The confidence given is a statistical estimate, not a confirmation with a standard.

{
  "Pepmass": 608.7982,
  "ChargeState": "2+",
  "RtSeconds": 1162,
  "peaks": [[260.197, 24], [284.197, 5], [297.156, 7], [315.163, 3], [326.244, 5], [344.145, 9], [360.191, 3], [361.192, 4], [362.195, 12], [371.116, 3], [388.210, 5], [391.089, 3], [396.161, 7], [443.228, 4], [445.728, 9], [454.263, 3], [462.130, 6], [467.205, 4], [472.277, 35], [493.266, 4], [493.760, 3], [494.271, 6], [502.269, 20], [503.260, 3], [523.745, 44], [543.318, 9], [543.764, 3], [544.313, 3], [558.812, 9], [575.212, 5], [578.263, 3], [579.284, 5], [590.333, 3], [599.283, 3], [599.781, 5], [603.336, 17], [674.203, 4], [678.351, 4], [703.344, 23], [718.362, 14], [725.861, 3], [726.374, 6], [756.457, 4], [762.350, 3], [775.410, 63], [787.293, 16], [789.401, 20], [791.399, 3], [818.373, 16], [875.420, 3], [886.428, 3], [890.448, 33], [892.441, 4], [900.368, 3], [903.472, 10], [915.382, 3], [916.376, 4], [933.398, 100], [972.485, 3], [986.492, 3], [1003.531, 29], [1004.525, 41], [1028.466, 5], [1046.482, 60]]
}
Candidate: AVLN(+0.98)DC(+57.02)APDLK (prob. 0.99)
Explained intensity: 45%; Bonds covered: 7 of 10; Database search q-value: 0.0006; Protein match: Asparagine--tRNA ligase (asnS, Q1DA04); Species: Myxococcus xanthus; Neutral mass: 1215.582 Da; Order not fixed by the main ion series: A1-V2, P8-D9, L10-K11
Ion assignments:
y2: 260.197
b3: 284.197
internal LN(+0.98)D: 344.145
y4-H2O: 454.263
internal N(+0.98)DC(+57.02)A: 462.130
y8 2+: 467.205
y4: 472.277
y9 2+: 523.745
y5: 543.318
y6: 703.344
y7: 818.373
y8-H2O: 915.382
y8-NH3: 916.376
y8: 933.398
y9-H2O: 1028.466
y9: 1046.482

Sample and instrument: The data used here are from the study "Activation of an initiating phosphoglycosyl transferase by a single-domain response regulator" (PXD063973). Sample organism: Myxococcus xanthus DK 1622. Protein digestion was performed with trypsin. Fragmentation was carried out by HCD, with Orbitrap Exploris 480 as the instrument.